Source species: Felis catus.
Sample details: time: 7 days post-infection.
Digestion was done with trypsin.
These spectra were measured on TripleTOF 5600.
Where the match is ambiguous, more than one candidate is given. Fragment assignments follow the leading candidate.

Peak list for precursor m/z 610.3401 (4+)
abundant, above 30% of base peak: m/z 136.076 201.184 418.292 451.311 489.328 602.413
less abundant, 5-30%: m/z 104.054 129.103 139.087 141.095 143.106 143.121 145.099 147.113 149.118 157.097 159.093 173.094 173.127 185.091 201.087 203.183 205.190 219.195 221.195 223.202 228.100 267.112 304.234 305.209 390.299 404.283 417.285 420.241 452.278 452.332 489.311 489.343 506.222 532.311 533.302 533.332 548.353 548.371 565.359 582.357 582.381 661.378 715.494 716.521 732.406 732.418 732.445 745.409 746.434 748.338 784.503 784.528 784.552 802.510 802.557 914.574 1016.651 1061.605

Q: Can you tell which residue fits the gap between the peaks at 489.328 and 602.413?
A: The spacing comes out at 113.085. That corresponds to leucine or isoleucine (L/I), residue mass 113.084.

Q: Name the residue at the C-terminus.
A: That is lysine (K).

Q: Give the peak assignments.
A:
m/z 451.311: y1
m/z 602.413: b3
m/z 418.292: b1
m/z 136.076: imm Y
m/z 489.328: b2
m/z 305.209: whole tag
m/z 582.357: y2
m/z 715.494: b4
m/z 784.528: b5-H2O
m/z 1016.651: b7
m/z 745.409: y3
m/z 802.510: b5
m/z 104.054: imm M
m/z 390.299: a1

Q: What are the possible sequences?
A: [iTRAQ8plex]-LALLSLTTGSTAEMYMK[iTRAQ8plex] 99%